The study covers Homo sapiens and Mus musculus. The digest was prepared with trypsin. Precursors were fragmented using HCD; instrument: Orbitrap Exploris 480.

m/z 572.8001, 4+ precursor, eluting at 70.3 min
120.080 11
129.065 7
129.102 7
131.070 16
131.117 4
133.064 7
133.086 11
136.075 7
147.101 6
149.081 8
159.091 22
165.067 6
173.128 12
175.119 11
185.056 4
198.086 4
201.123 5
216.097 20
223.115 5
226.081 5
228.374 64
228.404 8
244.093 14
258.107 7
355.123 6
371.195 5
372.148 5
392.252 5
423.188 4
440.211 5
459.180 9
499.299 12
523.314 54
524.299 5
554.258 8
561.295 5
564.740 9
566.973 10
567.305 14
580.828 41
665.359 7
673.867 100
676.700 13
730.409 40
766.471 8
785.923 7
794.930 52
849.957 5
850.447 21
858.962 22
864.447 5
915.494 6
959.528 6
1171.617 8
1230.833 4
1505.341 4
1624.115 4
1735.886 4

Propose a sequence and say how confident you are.
* NEQSLQEIWDYVKRPNLR: 99%

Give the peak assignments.
175.119 y1, 499.299 y4, 392.252 y6++, 523.314 y8++, 580.828 y9++, 673.867 y10++, 730.409 y11++, 794.930 y12++, 858.962 y13++, 915.494 y14++, 244.093 b2, 372.148 b3, 459.180 b4, 766.471 y6-NH3, 665.359 y10-NH3++, 785.923 y12-H2O++, 849.957 y13-H2O++, 850.447 y13-NH3++, 226.081 b2-H2O, 355.123 b3-NH3, 554.258 b5-H2O, 216.097 a2, 173.128 int SL-CO, 201.123 int SL, 258.107 int EQ, 136.075 imm(Y), 159.091 imm(W)